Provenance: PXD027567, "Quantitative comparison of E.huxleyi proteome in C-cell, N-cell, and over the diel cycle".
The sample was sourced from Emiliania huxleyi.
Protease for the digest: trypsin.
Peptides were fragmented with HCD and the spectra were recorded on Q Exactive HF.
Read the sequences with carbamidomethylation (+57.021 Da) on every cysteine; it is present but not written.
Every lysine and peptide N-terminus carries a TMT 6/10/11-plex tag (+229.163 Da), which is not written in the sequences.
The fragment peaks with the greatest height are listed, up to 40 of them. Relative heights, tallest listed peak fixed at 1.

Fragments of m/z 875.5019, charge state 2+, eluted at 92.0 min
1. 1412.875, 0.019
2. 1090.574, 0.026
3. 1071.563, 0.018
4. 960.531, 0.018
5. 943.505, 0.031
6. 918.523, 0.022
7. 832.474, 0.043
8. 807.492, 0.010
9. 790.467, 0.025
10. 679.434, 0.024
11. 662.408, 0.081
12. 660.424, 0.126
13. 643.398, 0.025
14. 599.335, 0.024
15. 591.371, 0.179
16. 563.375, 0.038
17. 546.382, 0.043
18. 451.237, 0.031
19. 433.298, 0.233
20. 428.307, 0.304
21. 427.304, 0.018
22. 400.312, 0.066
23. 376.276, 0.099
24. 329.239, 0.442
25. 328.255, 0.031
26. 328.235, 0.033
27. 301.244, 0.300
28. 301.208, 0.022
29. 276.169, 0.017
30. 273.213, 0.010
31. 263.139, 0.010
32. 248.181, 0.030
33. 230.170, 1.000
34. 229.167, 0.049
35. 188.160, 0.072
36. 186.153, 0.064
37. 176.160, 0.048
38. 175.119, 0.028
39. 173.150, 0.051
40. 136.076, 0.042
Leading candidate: VVYAQQGDNIGK
Posterior probability: 99%
Monoisotopic mass: 1748.9827 Da
Mass error: +3.8 ppm
Share of listed intensity explained: 85%
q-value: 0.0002
Neutral mass: 1748.989 Da
Explained peaks: Y immonium at 136.076, intact tag at 230.170, int(VY) at 263.139, a1 at 301.244, b1 at 329.239, y1 at 376.276, a2 at 400.312, b2 at 428.307, y2 at 433.298, y3 at 546.382, a3 at 563.375, b3 at 591.371, y4-NH3 at 643.398, y4 at 660.424, b4 at 662.408, b5 at 790.467, y6 at 832.474, b6 at 918.523, y7-NH3 at 943.505, y7 at 960.531, y8-NH3 at 1071.563, b8 at 1090.574